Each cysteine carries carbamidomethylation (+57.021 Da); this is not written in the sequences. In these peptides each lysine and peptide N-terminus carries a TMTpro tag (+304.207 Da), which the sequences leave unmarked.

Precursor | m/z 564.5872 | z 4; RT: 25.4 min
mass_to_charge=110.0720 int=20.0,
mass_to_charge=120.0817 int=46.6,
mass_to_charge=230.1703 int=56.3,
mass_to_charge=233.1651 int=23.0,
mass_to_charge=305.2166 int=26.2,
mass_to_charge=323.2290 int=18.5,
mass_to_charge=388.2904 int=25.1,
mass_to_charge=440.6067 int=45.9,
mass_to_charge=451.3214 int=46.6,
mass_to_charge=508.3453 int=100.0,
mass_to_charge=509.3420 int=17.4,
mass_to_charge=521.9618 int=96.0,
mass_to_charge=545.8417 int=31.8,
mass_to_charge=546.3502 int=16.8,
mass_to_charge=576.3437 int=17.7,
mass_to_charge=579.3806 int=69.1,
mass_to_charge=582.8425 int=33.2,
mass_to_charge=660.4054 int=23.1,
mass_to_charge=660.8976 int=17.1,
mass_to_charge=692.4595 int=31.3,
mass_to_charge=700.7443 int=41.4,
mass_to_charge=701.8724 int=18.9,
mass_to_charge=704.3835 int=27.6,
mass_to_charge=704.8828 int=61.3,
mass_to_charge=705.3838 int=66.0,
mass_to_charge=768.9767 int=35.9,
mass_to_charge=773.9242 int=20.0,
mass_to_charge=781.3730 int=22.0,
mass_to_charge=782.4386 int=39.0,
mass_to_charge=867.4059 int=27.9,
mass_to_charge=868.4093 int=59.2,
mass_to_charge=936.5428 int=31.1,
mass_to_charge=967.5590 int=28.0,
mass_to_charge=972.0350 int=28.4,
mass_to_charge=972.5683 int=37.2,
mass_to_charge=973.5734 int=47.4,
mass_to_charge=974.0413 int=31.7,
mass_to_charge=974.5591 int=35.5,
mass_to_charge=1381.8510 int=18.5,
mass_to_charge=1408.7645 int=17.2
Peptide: RDVKPDEDLAGK
Assignment confidence: 99%
Calculated mass: 2254.3103 Da | Cleavages seen: 6 of 11 | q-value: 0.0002 | Species: Mus musculus | Observed mass: 2254.320 Da
Interpreted peaks: [(451.3214, "y1"), (508.3453, "y2"), (579.3806, "y3"), (692.4595, "y4"), (936.5428, "y6"), (576.3437, "b2"), (660.4054, "b6++"), (440.6067, "b6+++"), (782.4386, "b8++"), (521.9618, "b8+++"), (545.8417, "b4-NH3++"), (773.9242, "b8-NH3++"), (305.2166, "intact tag")]

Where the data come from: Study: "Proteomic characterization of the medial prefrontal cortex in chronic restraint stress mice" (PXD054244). Organism: Mus musculus. Experimental condition: material: medial prefrontal cortex. Proteins were digested with trypsin. Run on Orbitrap Fusion Lumos.